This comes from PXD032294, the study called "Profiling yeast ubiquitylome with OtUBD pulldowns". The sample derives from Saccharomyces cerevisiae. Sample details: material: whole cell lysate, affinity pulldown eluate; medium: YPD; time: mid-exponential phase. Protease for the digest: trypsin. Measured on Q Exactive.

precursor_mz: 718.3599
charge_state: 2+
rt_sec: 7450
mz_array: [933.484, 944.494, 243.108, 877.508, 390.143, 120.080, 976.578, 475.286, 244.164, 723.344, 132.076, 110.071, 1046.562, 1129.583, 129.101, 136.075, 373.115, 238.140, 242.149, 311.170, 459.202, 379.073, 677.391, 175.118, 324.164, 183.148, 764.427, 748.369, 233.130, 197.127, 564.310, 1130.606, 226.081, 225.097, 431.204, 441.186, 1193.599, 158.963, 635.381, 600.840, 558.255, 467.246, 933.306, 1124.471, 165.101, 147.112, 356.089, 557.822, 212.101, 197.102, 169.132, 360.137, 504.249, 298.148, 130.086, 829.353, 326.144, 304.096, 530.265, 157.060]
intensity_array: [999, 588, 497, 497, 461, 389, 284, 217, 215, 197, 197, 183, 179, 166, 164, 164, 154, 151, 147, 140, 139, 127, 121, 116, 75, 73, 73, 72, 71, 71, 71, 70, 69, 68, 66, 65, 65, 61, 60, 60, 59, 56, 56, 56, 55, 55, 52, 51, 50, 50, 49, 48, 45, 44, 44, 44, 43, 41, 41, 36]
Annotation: 129.10 y_1-H2O, 130.09 y_1-NH3, 147.11 y_1, 225.10 b_2-H2O, 226.08 b_2-NH3, 243.11 b_2, 326.14 b_3-CH4SO, 360.14 int PIC[+45.9877], 373.12 b_3-NH3, 390.14 b_3, 467.25 y_8^2, 475.29 y_4, 723.34 y_6, 933.48 y_8, 1046.56 y_9, 1193.60 y_10
First choice: NQM[+15.9949]LPIC[+45.9877]VSQLK
P(correct): 99%
Modifications: oxidation on M3 and methylthio (MMTS) blocking on C7
Calculated mass: 1434.7033 Da
Matched intensity: 39%
Backbone bonds with an ion: 6 of 11
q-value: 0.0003
Source protein: Malate dehydrogenase, cytoplasmic (MDH2, P22133)
Organism: Saccharomyces cerevisiae